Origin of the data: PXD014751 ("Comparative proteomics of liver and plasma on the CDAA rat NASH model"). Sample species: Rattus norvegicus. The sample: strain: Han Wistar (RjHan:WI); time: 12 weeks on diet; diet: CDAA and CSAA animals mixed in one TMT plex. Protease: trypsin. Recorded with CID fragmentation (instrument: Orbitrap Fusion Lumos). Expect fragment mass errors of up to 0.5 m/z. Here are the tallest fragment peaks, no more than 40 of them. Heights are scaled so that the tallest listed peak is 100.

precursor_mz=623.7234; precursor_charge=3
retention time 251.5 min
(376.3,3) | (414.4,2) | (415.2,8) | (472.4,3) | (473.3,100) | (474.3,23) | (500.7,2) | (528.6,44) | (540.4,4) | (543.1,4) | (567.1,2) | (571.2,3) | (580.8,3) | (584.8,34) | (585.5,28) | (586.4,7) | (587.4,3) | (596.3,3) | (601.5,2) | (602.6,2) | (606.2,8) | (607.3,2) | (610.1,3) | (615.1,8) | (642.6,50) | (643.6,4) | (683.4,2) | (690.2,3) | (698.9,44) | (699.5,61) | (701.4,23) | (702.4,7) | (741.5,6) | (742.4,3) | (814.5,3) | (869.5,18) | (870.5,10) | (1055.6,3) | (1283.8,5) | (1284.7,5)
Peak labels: 376.3 is y1, 414.4 is b2, 473.3 is y2, 474.3 is y2 M+1, 528.6 is b7^2, 584.8 is b8^2, 642.6 is b9^2, 683.4 is y4-18, 698.9 is b10^2, 701.4 is y4, 702.4 is y4 M+1, 741.5 is b5, 742.4 is b5 M+1, 814.5 is y5, 869.5 is b6, 870.5 is b6 M+1, 1055.6 is b7, 1283.8 is b9, 1284.7 is b9 M+1
Suggested sequence: [TMT6plex]-IATLLQWLDLPK[TMT6plex]
Confidence: 99%
PTMs: a TMT 6/10/11-plex tag on the N-terminus and a TMT 6/10/11-plex tag on K12
Monoisotopic mass: 1868.1541 Da
Share of listed intensity explained: 70%
Backbone bonds with an ion: 8 of 11
Residues whose order the peaks leave open: I1-A2, T3-L5